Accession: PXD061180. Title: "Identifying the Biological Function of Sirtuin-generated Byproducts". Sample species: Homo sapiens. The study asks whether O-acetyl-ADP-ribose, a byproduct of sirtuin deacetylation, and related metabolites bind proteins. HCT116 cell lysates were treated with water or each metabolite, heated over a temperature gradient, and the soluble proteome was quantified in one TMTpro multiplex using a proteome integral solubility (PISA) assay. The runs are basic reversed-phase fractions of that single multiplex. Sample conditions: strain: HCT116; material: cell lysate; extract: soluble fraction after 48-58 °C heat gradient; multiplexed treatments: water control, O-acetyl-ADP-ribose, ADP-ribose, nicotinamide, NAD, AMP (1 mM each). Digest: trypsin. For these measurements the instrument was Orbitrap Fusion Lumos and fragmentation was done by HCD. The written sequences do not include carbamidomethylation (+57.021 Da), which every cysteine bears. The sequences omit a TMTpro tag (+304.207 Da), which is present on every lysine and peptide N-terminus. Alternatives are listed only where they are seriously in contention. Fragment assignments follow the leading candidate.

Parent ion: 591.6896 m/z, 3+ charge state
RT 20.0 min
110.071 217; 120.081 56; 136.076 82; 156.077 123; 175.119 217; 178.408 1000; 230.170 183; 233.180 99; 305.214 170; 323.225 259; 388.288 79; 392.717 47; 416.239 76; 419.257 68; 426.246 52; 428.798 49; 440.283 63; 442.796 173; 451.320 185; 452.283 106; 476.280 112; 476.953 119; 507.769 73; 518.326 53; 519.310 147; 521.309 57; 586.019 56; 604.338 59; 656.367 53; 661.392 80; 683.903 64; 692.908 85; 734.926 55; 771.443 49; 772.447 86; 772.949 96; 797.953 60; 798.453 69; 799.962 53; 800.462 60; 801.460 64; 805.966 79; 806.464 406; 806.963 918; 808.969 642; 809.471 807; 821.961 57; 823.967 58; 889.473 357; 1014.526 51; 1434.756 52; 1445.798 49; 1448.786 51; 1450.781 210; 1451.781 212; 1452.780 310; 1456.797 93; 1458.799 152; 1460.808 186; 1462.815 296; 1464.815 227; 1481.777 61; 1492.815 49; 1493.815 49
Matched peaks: {"Imm-F": 120.081, "y1": 175.119, "tag ion": 305.214, "b2++": 442.796, "b1": 452.283, "y4": 476.280, "precursor-NH3+++": 586.019, "y9++": 661.392, "b7-H2O++": 683.903, "b7++": 692.908, "y8": 889.473}
Candidate: FKPTQSSLTR
P(correct): 0.90
Mods: only the fixed ones
Chemical formula: C67[13C]14H135N17[15N]4O22
Theoretical neutral mass: 1772.0442 Da
Precursor error: +1.6 ppm
Explained intensity: 14%
Backbone bonds with an ion: 5 of 9
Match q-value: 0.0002
Source protein: Zinc finger protein 638 (ZNF638, Q14966)
Species: Homo sapiens
Precursor neutral mass: 1772.047 Da
Order not shown by the fragments: P3-S6, L8-T9